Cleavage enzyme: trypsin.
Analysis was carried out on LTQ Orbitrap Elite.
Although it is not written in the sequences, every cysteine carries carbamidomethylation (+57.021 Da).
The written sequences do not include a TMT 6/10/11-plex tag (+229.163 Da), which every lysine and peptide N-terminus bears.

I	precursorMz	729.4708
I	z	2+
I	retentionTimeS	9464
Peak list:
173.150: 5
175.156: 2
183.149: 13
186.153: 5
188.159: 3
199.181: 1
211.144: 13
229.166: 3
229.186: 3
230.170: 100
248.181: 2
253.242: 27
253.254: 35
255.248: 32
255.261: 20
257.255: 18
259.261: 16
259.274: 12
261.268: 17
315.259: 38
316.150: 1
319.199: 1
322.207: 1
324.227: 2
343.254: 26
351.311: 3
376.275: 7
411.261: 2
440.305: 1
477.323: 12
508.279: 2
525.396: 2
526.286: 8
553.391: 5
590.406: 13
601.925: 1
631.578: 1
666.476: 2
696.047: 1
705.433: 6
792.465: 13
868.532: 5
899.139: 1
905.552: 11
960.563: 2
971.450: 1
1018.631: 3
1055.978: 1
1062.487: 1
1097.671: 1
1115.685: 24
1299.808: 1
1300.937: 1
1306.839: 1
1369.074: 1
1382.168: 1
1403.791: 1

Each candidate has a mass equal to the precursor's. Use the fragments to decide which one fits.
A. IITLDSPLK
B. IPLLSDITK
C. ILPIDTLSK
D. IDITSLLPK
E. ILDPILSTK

Select B (IPLLSDITK). How many b and y ions does each candidate match? 3 for A, 13 for B, 7 for C, 3 for D and 4 for E.

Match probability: 0.99
Marked peaks:
mz,ion
376.275,y1
477.323,y2
590.406,y3
705.433,y4
792.465,y5
905.552,y6
1018.631,y7
1115.685,y8
343.254,b1
440.305,b2
553.391,b3
666.476,b4
868.532,b6
1097.671,y8-H2O
315.259,a1
525.396,a3
316.150,internal LSD
324.227,internal PLL
411.261,internal PLLS
526.286,internal PLLSD
230.170,intact tag